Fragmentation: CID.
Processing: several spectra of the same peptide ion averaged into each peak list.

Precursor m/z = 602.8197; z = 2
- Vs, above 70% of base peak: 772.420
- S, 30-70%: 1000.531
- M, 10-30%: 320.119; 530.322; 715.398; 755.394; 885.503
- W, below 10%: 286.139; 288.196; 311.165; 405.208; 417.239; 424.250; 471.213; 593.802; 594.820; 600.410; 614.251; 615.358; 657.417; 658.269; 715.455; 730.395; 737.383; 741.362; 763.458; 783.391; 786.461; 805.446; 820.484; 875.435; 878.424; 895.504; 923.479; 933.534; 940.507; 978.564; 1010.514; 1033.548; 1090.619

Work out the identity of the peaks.
y2 +IR 288.196
y3 +E 417.239
y4 +L 530.322
y6 +NA 715.398
y7 +G 772.420
y8 +L 885.503
y9 +D 1000.531
b3 +GFD 320.119
y7-NH3 755.394
b7-NH3 658.269
parent-H2O++ 593.802
int(DLG) 286.139

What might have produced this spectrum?
GFDLGNALEIR - secure, 99%

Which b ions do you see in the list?
b3.